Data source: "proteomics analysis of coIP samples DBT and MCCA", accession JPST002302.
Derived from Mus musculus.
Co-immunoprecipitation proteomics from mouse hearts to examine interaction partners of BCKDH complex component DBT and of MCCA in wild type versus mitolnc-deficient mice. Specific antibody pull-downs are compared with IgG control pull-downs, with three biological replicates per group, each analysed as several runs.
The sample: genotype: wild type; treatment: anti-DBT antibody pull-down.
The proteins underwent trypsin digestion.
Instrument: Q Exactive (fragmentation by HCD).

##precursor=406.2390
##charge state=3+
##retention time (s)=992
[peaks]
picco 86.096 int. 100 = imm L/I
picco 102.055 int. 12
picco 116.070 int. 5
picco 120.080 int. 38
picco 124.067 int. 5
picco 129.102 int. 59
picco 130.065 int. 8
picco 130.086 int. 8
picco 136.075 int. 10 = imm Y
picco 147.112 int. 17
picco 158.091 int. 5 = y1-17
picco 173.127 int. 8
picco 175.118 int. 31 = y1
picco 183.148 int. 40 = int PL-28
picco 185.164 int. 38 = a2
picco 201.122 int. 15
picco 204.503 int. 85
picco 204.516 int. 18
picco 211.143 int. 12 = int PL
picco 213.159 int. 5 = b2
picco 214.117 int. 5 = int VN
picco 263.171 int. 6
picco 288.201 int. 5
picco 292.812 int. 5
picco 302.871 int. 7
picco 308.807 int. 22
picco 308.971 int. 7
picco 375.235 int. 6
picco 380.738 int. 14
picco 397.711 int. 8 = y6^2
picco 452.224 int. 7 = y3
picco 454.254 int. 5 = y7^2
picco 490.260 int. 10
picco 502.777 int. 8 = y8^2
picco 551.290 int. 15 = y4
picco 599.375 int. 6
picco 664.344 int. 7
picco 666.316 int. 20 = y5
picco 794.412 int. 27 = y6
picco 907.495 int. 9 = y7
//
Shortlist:
* LVPLKDVNYR | 99%
PTMs: none; Theoretical neutral mass: 1215.6976 Da; Precursor error: -2.0 ppm; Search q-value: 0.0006; Protein: Nebulin-related-anchoring protein (Nrap, Q80XB4); Precursor neutral mass: 1215.695 Da; Order not fixed by the main ion series: L1-V2, N8-Y9